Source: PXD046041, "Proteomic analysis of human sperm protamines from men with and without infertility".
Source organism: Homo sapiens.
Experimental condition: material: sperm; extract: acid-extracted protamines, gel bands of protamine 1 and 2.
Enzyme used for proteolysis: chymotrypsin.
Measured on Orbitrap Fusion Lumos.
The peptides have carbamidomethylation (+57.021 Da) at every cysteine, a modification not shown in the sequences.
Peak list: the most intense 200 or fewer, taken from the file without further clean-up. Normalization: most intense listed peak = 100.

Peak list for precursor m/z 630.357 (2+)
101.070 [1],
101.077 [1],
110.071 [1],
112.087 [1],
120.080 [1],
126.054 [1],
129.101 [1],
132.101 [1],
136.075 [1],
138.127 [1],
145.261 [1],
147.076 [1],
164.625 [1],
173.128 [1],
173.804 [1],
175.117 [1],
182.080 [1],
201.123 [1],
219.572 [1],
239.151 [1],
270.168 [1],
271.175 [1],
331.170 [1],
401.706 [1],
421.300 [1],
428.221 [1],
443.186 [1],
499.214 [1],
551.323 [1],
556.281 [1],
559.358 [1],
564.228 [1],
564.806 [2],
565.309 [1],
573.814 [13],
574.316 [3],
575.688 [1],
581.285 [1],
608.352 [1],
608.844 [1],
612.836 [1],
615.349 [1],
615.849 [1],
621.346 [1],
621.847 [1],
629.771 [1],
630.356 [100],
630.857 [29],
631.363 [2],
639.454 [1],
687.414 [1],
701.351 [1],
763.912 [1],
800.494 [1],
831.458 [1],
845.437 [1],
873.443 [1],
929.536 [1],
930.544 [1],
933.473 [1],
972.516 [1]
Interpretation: SSREIQTAVRL
Match probability: 0.99
PTMs: none
Bond coverage: 8 of 10
Protein: Histone H2B type 1-A (H2BC1, Q96A08)
Position in protein: 92-102
Observed mass: 1258.699 Da
Peptide ends: one end was not made by the enzyme
Residues the ladder does not order: S1-R3
Peak identities: 101.070 imm Q, 112.087 imm R-NH3, 132.101 y1, 147.076 a2, 271.175 y2-NH3, 331.170 b3, 401.706 b7^2, 428.221 b8-H2O^2, 443.186 b4-NH3, 556.281 b5-NH3, 559.358 y5, 564.806 b10^2, 565.309 b10^2 isotope, 621.346 prec-H2O^2, 621.847 prec-H2O^2 isotope, 630.356 prec^2, 630.857 prec^2 isotope, 631.363 prec^2 2nd isotope, 687.414 y6, 701.351 b6, 800.494 y7, 845.437 a8, 873.443 b8, 929.536 y8, 930.544 y8 isotope, 972.516 b9